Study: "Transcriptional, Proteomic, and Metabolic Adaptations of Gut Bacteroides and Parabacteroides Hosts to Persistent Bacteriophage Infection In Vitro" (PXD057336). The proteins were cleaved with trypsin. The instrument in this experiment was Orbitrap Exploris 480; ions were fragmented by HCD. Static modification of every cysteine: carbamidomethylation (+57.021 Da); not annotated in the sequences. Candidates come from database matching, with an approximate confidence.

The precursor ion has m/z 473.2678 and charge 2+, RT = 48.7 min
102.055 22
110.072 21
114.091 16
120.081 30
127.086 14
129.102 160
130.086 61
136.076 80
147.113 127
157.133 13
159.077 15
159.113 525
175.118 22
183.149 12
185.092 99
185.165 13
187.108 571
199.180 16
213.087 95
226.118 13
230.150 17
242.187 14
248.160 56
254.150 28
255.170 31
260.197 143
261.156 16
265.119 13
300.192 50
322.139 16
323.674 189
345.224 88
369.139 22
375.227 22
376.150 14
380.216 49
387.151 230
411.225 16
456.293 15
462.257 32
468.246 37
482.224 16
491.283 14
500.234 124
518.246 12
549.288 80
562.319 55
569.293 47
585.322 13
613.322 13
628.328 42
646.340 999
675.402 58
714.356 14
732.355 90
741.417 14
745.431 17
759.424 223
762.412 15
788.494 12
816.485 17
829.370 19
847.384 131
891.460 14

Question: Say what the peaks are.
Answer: 129.102: y1-H2O, 130.086: y1-NH3, 147.113: y1, 159.113: a2, 185.092: int PS, 187.108: b2, 242.187: y2-H2O, 260.197: y2, 300.192: b3, 323.674: y6++, 375.227: y3, 380.216: y7++, 387.151: int PSSD, 462.257: y4, 500.234: int PSSDI, 549.288: y5, 628.328: y6-H2O, 646.340: y6, 741.417: y7-H2O, 759.424: y7

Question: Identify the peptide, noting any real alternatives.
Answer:
1. SVIPSSDIK: very strong, 99%

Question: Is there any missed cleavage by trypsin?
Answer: None were missed.

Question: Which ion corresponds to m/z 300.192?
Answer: The ion b3 gives the peak at m/z 300.192; it corresponds to the first 3 residues (SVI), charge 1+.

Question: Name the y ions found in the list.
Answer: y1, y2, y3, y4, y5, y6 and y7.

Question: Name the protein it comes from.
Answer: Large ribosomal subunit protein uL14 (rplN, A0A139L2W5, Bacteroides intestinalis), residues 45 to 53.